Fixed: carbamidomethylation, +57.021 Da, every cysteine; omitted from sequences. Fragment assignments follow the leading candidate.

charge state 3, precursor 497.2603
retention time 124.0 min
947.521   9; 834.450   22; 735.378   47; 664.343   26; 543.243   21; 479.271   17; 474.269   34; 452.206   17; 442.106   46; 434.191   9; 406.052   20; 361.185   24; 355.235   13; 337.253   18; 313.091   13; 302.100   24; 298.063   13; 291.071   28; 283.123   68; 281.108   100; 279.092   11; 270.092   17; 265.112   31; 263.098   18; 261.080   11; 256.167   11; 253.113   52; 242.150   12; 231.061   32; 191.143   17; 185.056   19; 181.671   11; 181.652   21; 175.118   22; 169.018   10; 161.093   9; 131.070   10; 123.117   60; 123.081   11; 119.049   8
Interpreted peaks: y1 at 175.118, y3 at 361.185, y4 at 474.269, y5 at 664.343, y6 at 735.378, y7 at 834.450, b2 at 231.061, b3 at 302.100, b6 at 543.243, internal-AVA at 242.150, internal-AAI at 256.167, internal-VAAI at 355.235
Putative peptide: DDAVAAIVAW[+3.9949]IADR - probable
Modified residues: oxidation to kynurenine on W10
Elemental formula: C65H104N18O22
Explained intensity: 30%
Source protein: Threonine--tRNA ligase (thrS, P9WFT5)
Precursor neutral mass: 1488.759 Da
Residues whose order the peaks leave open: V4-A6, A12-D13

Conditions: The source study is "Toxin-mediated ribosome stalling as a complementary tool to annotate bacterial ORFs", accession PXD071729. Sample source (organism): Mycobacterium tuberculosis H37Rv. Proteins were proteolysed with trypsin. Note that the instrument was Orbitrap Eclipse.